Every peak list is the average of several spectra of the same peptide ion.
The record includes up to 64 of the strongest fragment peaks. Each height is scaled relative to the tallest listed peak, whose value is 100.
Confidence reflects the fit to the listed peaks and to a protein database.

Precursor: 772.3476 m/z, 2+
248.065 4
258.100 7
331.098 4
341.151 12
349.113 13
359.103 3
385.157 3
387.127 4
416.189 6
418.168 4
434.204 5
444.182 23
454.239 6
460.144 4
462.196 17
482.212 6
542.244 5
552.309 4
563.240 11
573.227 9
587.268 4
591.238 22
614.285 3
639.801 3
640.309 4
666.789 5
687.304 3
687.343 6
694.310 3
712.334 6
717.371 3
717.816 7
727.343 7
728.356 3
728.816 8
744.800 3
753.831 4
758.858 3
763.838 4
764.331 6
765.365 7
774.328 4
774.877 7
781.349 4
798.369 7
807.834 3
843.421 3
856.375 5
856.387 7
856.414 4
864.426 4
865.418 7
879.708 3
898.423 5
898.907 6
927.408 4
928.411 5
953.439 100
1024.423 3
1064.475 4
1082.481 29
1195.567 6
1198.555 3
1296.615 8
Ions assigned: b_2 248.065; b_3-H2O 331.098; y_3 341.151; b_3 349.113; internal PEC(cam) 387.127; a_4 434.204; b_4-H2O 444.182; y_4 454.239; b_4 462.196; a_5 563.240; b_5-H2O 573.227; b_5 591.238; y_11-H2O++ 639.801; y_11-NH3++ 640.309; y_6 727.343; y_6 M+1 728.356; y_12++ 728.816; prec-NH3++ 763.838; prec-NH3++ M+1 764.331; y_7 856.387; y_8 953.439; y_9-H2O 1064.475; y_9 1082.481; y_10 1195.567; y_11 1296.615
Peptide: SC(cam)TIEPEC(cam)IIGQH
Confidence in the match: 99%
Calculated monoisotopic mass: 1542.6807 Da; Backbone bonds with an ion: 9 of 12; Residues whose order the peaks leave open: C8-I9, G11-H13

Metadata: Sample species: Zea mays. Fragmented by CID.